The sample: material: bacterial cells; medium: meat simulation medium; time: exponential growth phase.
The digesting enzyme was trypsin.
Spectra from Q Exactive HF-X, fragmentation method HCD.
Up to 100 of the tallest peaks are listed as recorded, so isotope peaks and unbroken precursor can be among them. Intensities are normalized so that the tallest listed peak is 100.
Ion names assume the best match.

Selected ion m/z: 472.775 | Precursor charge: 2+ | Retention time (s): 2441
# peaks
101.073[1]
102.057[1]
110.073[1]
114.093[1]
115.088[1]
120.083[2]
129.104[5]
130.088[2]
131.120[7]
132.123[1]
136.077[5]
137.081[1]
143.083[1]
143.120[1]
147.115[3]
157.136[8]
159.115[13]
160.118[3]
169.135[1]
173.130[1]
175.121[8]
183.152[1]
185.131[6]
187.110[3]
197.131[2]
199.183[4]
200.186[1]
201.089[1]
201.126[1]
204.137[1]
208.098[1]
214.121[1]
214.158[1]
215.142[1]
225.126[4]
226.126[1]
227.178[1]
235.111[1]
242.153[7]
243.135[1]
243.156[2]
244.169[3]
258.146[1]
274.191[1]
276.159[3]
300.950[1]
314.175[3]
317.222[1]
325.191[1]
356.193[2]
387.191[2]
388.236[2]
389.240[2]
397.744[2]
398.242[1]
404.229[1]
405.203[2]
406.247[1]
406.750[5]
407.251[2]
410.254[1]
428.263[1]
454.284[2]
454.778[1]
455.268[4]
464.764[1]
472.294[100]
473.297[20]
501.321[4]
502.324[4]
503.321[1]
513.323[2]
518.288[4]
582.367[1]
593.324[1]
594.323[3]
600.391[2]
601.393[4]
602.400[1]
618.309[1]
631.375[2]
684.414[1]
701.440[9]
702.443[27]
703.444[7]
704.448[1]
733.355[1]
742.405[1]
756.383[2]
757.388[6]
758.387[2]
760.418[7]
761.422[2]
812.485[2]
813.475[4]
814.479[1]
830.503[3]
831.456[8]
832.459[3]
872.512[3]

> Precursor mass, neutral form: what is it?
943.535 Da, where the mass equals 2 times (m/z − 1.00728).

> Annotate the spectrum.
147.12 y1 | 276.16 y2 | 405.20 y3 | 518.29 y4 | 631.38 y5 | 760.42 y6 | 831.46 y7 | 185.13 b2 | 314.18 b3 | 129.10 y1-H2O | 130.09 y1-NH3 | 258.15 y2-H2O | 387.19 y3-H2O | 742.41 y6-H2O | 157.14 a2 | 102.06 immonium E | 761.42 y6+i | 832.46 y7+i

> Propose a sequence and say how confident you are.
IAEILEEK
Conf.: 0.99

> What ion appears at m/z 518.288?
For m/z 518.288, the assignment is y4: the last 4 residues (LEEK), charge 1+.

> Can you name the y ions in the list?
y1, y2, y3, y4, y5, y6 and y7.

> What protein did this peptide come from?
DUF2130 domain-containing protein (KII88_09170, A0AB35G1K9, Leuconostoc gelidum), residues 43 to 50; number of other genes with the same peptide: 1.

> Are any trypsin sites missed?
Count: 0.